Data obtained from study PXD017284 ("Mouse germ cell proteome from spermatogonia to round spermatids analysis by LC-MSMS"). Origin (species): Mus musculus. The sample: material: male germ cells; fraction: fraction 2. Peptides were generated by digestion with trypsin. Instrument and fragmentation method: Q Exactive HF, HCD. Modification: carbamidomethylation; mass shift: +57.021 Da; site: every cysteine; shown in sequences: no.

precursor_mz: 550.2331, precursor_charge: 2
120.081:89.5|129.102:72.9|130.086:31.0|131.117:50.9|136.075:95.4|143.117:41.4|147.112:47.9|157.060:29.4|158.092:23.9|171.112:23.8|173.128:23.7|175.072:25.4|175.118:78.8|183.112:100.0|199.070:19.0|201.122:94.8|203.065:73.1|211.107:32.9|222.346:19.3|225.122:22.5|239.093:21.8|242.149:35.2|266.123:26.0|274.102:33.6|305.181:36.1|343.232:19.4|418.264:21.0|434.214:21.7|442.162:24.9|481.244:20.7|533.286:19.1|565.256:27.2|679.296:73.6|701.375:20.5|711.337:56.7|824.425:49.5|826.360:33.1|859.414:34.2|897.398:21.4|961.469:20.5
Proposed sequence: SDAFNMQMR
Match confidence: high, 99%
Modified residues: none; Chemical formula: C44H70N14O15S2; Mass error: -6.4 ppm; Intensity explained: 31%; Backbone bonds with an ion: 6 of 8; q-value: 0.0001; Species: Mus musculus
Identified fragments: 175.118 y1, 434.214 y3, 565.256 y4, 679.296 y5, 826.360 y6, 897.398 y7, 203.065 b2, 274.102 b3, 158.092 y1-NH3, 175.072 a2, 120.081 F immonium